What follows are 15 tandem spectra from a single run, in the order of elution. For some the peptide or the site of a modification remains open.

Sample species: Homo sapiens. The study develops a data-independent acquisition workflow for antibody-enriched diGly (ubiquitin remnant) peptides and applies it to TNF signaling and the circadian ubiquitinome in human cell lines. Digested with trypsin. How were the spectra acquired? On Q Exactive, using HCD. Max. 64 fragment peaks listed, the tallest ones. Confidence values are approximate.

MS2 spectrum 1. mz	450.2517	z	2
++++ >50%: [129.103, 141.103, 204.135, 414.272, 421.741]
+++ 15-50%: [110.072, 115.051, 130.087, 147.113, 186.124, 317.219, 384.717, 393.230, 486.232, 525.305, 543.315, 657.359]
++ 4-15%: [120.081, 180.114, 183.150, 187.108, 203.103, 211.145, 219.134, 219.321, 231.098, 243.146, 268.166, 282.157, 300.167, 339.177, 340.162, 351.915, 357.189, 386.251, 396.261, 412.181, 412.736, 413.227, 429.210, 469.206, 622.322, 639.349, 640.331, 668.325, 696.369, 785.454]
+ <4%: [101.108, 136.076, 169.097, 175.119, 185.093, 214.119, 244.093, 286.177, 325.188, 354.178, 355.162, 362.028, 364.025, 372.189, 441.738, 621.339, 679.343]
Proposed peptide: K(gg)NEPLGK - high
PTMs: a diglycine remnant of ubiquitin on K1
Elemental formula: C38H66N12O13
Species: Homo sapiens
Assigned peaks:
204.135	y2
414.272	y4
129.103	y1-H2O
657.359	y6
147.113	y1
525.305	y5-H2O
186.124	y2-H2O
130.087	y1-NH3
317.219	y3
543.315	y5
486.232	b3
639.349	y6-H2O
357.189	b2
340.162	b2-NH3
187.108	y2-NH3
640.331	y6-NH3
183.150	int. PL-CO
268.166	int. PLG
211.145	int. PL
339.177	b2-H2O
469.206	b3-NH3
396.261	y4-H2O
696.369	b5
441.738	precursor-NH3++
244.093	int. NE
679.343	b5-NH3
101.108	K immonium

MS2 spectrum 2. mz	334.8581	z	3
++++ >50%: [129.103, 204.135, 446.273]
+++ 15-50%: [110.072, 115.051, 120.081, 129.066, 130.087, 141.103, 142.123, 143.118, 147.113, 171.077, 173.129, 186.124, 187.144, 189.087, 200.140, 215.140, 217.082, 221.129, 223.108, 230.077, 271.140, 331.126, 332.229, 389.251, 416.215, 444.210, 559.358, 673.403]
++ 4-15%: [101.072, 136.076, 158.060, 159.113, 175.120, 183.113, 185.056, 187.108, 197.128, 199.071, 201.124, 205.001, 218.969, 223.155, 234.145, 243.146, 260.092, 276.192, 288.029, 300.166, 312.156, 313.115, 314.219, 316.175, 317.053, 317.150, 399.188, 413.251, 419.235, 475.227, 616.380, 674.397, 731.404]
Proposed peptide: ITDNIK(gg)GK - high
PTMs: a diglycine remnant of ubiquitin on K6
Elemental formula: C42H75N13O15
Species: Homo sapiens
Assigned peaks:
446.273	y3
129.103	y1-H2O
204.135	y2
187.144	a2
147.113	y1
130.087	y1-NH3
331.126	int. TDN
215.140	b2
186.124	y2-H2O
559.358	y4
673.403	y5
416.215	a4
444.210	b4
187.108	y2-NH3
413.251	int. IK(gg)G
312.156	b3-H2O
313.115	int. TDN-H2O
197.128	b2-H2O

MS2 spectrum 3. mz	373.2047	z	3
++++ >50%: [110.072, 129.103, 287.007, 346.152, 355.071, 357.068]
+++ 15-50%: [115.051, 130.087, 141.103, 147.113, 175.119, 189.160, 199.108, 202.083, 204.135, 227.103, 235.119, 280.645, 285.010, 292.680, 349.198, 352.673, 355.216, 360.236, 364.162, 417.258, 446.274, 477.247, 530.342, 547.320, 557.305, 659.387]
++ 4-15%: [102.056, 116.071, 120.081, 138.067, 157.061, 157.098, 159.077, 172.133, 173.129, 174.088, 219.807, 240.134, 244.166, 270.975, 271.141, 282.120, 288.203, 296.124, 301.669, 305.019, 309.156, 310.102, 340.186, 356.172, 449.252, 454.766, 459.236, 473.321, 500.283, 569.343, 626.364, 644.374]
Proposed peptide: NSTGVEIK(gg)R - fairly high
PTMs: a diglycine remnant of ubiquitin on K8
Elemental formula: C45H80N16O17
Species: Homo sapiens
Assigned peaks:
175.119	y1
659.387	y4
417.258	y2
530.342	y3
202.083	b2
174.088	a2
102.056	E immonium

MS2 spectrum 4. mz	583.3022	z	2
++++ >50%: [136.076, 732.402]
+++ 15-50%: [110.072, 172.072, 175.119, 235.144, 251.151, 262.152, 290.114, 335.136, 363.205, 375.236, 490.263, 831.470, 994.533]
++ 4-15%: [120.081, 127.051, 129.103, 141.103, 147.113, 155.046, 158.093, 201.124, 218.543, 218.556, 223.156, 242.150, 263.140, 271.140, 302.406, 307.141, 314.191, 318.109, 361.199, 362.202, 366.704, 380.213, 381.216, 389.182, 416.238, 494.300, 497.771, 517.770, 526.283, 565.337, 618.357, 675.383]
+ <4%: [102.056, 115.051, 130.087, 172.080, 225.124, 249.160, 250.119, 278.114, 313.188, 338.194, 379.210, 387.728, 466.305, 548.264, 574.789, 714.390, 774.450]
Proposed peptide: GNYVK(gg)DLSR - high
PTMs: a diglycine remnant of ubiquitin on K5
Elemental formula: C49H80N16O17
Assigned peaks:
136.076	Y immonium
732.402	y5
172.072	b2
490.263	y4
831.470	y6
335.136	b3
375.236	y3
235.144	int. YV-CO
175.119	y1
994.533	y7
262.152	y2
155.046	b2-NH3
497.771	y7++
416.238	y6++
318.109	b3-NH3
307.141	a3
201.124	int. LS
263.140	int. YV
366.704	y5++
158.093	y1-NH3
574.789	precursor-NH3++
250.119	int. NY-CO
714.390	y5-H2O
278.114	int. NY

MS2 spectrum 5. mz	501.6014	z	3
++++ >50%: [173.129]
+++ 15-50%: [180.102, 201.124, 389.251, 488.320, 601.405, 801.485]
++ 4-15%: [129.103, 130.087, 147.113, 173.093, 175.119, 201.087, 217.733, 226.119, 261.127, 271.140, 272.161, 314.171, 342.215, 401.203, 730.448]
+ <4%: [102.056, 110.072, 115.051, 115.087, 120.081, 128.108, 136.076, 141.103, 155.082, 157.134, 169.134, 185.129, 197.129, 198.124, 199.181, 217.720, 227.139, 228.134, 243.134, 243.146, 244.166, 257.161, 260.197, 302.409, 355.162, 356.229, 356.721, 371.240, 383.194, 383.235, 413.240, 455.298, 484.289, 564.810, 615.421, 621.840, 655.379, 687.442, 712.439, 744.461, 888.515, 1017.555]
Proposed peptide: LM(ox)PQEGSEK(gg)IIK - fairly high
PTMs: oxidation on M2 and a diglycine remnant of ubiquitin on K9
Elemental formula: C64H111N17O22S
Species: Homo sapiens
Assigned peaks:
147.113	y1
129.103	y1-H2O
130.087	y1-NH3
261.127	b2
621.840	y10++
102.056	E immonium
260.197	y2
197.129	b2-CH4SO
1017.555	y8
744.461	y5
888.515	y7
615.421	y4

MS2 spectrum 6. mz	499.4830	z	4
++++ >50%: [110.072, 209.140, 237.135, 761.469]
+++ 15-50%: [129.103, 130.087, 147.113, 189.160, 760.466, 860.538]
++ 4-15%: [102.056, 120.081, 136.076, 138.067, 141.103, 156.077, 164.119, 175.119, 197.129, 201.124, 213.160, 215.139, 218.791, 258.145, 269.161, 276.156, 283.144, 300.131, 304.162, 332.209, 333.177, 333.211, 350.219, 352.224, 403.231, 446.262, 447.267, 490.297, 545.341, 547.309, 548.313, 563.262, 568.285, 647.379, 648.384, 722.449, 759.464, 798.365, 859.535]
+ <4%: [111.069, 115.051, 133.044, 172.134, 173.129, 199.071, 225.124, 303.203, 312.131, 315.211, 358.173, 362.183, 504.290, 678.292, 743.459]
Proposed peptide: ELHFSNM(ox)K(gg)TVDC(cam)VER - fairly high
PTMs: oxidation on M7, a diglycine remnant of ubiquitin on K8 and carbamidomethylation on C12
Elemental formula: C82H131N25O29S2
Species: Homo sapiens
Assigned peaks:
110.072	H immonium
304.162	y2
215.139	a2
175.119	y1
403.231	y3
102.056	a1
563.262	y4
120.081	F immonium
678.292	y5
133.044	C(cam) immonium
225.124	b2-H2O
362.183	b3-H2O
Probably co-isolated: HVLVTLGEK/2 at m/z 498.30, with y1 147.113, b2 237.135, y2 276.156, y3 333.177, b3 350.219, y4 446.262, y5 547.309, y7 759.464

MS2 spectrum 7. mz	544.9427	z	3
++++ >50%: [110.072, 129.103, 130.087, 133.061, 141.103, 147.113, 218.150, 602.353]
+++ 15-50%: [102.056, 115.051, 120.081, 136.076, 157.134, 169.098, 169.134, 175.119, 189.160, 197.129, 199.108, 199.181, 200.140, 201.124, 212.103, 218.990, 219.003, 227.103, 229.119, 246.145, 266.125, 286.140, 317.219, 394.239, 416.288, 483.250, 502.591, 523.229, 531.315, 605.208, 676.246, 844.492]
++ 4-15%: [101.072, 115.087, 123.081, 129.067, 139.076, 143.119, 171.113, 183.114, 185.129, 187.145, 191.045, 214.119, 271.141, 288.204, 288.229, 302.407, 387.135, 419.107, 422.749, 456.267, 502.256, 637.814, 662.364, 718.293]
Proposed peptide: APEC(cam)M(ox)ALK(gg)ADVVAK - high
PTMs: carbamidomethylation on C4, oxidation on M5 and a diglycine remnant of ubiquitin on K8
Elemental formula: C68H117N19O23S2
Species: Homo sapiens
Assigned peaks:
129.103	y1-H2O
147.113	y1
141.103	a2
218.150	y2
130.087	y1-NH3
602.353	y6
317.219	y3
201.124	y2-NH3
605.208	b5
169.098	b2
416.288	y4
102.056	E immonium
676.246	b6
531.315	y5
844.492	y7
286.140	int. ADV
200.140	y2-H2O
422.749	y7++
718.293	int. PEC(cam)M(ox)AL
387.135	int. PEC(cam)

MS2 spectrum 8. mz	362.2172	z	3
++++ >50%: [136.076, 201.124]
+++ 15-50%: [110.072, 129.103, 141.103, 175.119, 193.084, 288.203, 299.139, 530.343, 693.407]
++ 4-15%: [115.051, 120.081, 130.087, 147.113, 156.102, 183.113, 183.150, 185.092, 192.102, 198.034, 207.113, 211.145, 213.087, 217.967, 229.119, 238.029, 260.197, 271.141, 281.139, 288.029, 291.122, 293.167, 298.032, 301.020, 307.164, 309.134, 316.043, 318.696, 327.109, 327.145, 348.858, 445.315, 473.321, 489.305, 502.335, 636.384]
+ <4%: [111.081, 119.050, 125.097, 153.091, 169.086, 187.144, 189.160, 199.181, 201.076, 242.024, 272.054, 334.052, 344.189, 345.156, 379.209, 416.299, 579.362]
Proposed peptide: DPITGVK(gg)LK - fairly high
PTMs: a diglycine remnant of ubiquitin on K7
Elemental formula: C48H85N13O15
Assigned peaks:
129.103	y1-H2O
147.113	y1
130.087	y1-NH3
260.197	y2
185.092	a2
502.335	y3
213.087	b2

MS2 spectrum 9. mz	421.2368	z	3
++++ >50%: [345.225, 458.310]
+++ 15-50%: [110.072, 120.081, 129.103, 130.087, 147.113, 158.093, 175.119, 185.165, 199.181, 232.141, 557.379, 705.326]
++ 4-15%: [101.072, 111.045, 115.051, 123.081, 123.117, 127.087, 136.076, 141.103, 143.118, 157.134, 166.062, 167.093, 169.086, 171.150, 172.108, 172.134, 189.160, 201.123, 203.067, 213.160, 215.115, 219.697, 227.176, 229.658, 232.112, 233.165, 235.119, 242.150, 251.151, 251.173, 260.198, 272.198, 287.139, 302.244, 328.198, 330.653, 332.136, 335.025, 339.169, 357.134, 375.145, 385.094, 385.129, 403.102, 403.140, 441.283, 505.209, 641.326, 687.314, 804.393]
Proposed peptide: M(ox)K(gg)DSLVLLGR - high
PTMs: oxidation on M1 and a diglycine remnant of ubiquitin on K2
Elemental formula: C53H96N16O17S
Species: Homo sapiens
Assigned peaks:
458.310	y4
345.225	y3
232.141	y2
175.119	y1
557.379	y5
199.181	int. LL-CO
705.326	b5
185.165	int. LV-CO
158.093	y1-NH3
215.115	y2-NH3
213.160	int. LV
201.123	int. SL
328.198	y3-NH3
227.176	int. LL
641.326	b5-CH4SO
687.314	b5-H2O
804.393	b6
441.283	y4-NH3
229.658	y4++
203.067	int. DS
505.209	b3

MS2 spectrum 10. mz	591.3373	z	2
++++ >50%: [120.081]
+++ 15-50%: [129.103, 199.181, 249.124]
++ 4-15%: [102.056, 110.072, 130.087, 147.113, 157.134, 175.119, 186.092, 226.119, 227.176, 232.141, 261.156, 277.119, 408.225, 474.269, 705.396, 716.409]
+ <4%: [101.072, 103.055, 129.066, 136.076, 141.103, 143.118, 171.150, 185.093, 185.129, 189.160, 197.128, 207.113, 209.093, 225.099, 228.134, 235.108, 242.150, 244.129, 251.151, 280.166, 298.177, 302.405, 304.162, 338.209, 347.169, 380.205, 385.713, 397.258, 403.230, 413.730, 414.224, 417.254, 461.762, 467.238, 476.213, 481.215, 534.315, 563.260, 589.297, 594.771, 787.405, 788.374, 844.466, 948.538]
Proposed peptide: (pyro)-QLLQK(gg)AVER - fairly high
PTMs: cyclisation to pyroglutamate on the N-terminus and a diglycine remnant of ubiquitin on K5
Elemental formula: C51H88N16O16
Species: Homo sapiens
Assigned peaks:
474.269	y4
175.119	y1
716.409	y5
102.056	E immonium
304.162	y2
403.230	y3
844.466	y6
101.072	Q immonium
414.224	y6-NH3++
413.730	y6-H2O++
197.128	a2
338.209	b3
207.113	b2-H2O

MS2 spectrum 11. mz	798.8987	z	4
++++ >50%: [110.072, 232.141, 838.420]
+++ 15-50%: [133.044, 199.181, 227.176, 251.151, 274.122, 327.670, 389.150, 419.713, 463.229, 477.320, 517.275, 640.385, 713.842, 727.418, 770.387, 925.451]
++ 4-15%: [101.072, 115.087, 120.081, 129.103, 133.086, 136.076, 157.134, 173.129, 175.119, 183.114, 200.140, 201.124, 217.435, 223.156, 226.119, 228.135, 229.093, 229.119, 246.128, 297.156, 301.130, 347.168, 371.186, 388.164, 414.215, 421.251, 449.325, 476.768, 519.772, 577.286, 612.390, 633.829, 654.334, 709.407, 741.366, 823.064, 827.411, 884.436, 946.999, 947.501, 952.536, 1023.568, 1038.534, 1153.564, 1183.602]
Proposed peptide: LLLHYSPQAC(cam)K(gg)NNIC(cam)LDLSPSHGLDGR - high
PTMs: carbamidomethylation on C10, a diglycine remnant of ubiquitin on K11 and carbamidomethylation on C15
Elemental formula: C136H218N42O43S2
Species: Homo sapiens
Assigned peaks:
232.141	y2
838.420	y8
110.072	H immonium
419.713	y8++
517.275	y5
199.181	a2
227.176	b2
925.451	y9
389.150	int. C(cam)LD
727.418	b6
327.670	y6++
133.044	C(cam) immonium
713.842	y13++
463.229	y9++
251.151	int. LH
477.320	b4
770.387	b12++
640.385	b5
274.122	int. IC(cam)
519.772	y10++
1023.568	b9
1153.564	y11
654.334	y6
136.076	Y immonium
1038.534	y10
827.411	b13++
246.128	int. IC(cam)-CO
301.130	int. HY
449.325	a4
741.366	y7
952.536	b8
229.093	int. NN
201.124	int. LS
388.164	int. HYS
226.119	int. PQ
175.119	y1
371.186	y7++
414.215	int. LHY
347.168	y3
884.436	y16++
223.156	int. LH-CO
228.135	int. NI
633.829	y12++
577.286	y11++
297.156	int. PQA
476.768	b8++
709.407	b6-H2O
101.072	Q immonium
173.129	int. LS-CO
1183.602	b10
183.114	int. LS-H2O
612.390	a5
200.140	int. NI-CO
229.119	int. LD

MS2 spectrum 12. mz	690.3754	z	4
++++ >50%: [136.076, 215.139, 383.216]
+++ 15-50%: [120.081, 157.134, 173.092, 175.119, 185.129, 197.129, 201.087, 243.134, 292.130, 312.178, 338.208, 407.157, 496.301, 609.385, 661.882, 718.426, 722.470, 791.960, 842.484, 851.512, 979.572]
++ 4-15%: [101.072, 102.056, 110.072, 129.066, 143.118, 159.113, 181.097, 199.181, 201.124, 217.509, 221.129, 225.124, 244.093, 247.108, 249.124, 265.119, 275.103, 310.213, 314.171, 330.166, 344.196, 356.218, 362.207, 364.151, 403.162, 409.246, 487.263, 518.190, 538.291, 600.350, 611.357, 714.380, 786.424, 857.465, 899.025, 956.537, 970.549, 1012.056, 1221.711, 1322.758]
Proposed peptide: ELLAEYQDLTFLTK(gg)QEILLAHR - high
PTMs: a diglycine remnant of ubiquitin on K14
Elemental formula: C125H200N32O38
Species: Homo sapiens
Assigned peaks:
215.139	a2
136.076	Y immonium
383.216	y3
338.208	b3-H2O
243.134	b2
609.385	y5
496.301	y4
175.119	y1
201.087	int. AE
120.081	F immonium
312.178	y2
185.129	int. LA
979.572	y8
722.470	y6
851.512	y7
661.882	y10++
791.960	y12++
842.484	y13++
292.130	int. YQ
407.157	int. YQD
157.134	int. LA-CO
173.092	int. AE-CO
718.426	y11++
225.124	b2-H2O
314.171	int. LAE
102.056	a1
956.537	y15++
409.246	b4-H2O
221.129	int. TF-CO
101.072	Q immonium
244.093	int. QD
1322.758	y10
110.072	H immonium
611.357	y9++
249.124	int. TF
356.218	b3
1221.711	y9
1012.056	y16-NH3++
344.196	int. TK(gg)
899.025	y14++
364.151	int. AEY
362.207	int. LTF
538.291	b5-H2O
330.166	int. DLT
Probably co-isolated: ANEFHDVNC(cam)EVVAVSVDSHFSHLAWINTPR/5 at m/z 690.93, with y4 487.263, y5 600.350, y6 786.424, y7 857.465, y8 970.549

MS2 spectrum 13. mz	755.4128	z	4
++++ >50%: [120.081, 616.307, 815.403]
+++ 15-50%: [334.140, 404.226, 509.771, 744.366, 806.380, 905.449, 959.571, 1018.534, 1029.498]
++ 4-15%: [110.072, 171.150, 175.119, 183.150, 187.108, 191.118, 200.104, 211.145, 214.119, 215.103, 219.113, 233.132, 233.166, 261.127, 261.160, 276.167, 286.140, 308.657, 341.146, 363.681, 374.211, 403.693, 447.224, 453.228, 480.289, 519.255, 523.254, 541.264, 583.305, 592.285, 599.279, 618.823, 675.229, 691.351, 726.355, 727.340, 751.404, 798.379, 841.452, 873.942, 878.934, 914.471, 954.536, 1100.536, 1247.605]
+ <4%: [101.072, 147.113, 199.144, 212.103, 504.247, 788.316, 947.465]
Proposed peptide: VVPNESIPIIPIPDDM(ox)EAIPVKQFVK(gg) - low
Assigned peaks:
120.081	F immonium
959.571	y7
171.150	a2
873.942	y14++
261.160	y1
480.289	y7++
101.072	Q immonium
199.144	b2
Probably co-isolated: M(ox)LIAM(ox)VDVIFADVAQPDQTR/3 at m/z 755.71, with y1 175.119, b2 261.127, y2 276.167, b3 374.211, y3 404.226, y4 519.255, b5 592.285, y5 616.307, b6 691.351, y6 744.366, b7 806.380, y7 815.403, b8 905.449, y8 914.471, b9 1018.534, y9 1029.498, y10 1100.536, y11 1247.605

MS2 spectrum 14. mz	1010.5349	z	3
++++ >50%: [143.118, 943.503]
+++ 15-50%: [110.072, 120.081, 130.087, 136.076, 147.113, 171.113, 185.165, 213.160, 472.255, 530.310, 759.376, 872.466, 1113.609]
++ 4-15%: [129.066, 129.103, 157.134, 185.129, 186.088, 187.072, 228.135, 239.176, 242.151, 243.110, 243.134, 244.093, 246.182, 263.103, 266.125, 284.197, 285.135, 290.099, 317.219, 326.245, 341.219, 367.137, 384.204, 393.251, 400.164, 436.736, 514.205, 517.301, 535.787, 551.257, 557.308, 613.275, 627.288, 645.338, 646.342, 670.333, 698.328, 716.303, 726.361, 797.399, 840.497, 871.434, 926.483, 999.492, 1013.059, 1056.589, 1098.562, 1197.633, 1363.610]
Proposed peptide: LVLENYSDAPM(ox)TPK(gg)QILQVIEAEGLK - fairly high
PTMs: oxidation on M11 and a diglycine remnant of ubiquitin on K14
Elemental formula: C134H221N33O44S
Species: Homo sapiens
Assigned peaks:
213.160	b2
147.113	y1
185.165	a2
130.087	y1-NH3
136.076	Y immonium
129.103	y1-H2O
646.342	y6
840.497	y14++
1013.059	y17++
317.219	y3
326.245	b3
517.301	y5

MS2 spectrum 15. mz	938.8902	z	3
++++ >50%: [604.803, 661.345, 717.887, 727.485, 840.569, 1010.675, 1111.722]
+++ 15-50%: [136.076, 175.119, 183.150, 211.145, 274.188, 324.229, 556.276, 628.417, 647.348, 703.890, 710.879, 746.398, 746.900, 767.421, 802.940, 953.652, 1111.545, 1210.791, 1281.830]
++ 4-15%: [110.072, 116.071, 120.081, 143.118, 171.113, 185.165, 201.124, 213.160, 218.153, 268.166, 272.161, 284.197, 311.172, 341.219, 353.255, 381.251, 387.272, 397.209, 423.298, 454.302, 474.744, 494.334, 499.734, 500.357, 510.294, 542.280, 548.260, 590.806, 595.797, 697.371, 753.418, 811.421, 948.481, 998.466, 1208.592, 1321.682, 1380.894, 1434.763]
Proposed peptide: LPGLESVDHYPILVAVTGILVQLLVR - high
PTMs: none
Elemental formula: C132H220N32O35
Species: Homo sapiens
Assigned peaks:
661.345	b12++
1010.675	y9
604.803	b11++
1111.722	y10
727.485	y6
717.887	b13++
840.569	y7
274.188	y2
175.119	y1
556.276	b10++
628.417	y5
1111.545	b10
1210.791	y11
767.421	b14++
183.150	a2
953.652	y8
211.145	b2
1281.830	y12
324.229	int. PIL
136.076	Y immonium
802.940	b15++
1321.682	b12
500.357	y4
387.272	y3
268.166	b3
171.113	int. GL
474.744	b9++
213.160	int. LV
397.209	int. PGLE
284.197	int. LVA
143.118	int. GL-CO
948.481	b9
272.161	int. AVT
1380.894	y13
110.072	H immonium
185.165	int. LV-CO
1434.763	b13
201.124	int. VT
1208.592	b11
353.255	a4
423.298	int. PILV
341.219	int. LVQ
454.302	int. ILVQ
510.294	b5
811.421	b8
494.334	int. PILVA
595.797	b11-H2O++
381.251	b4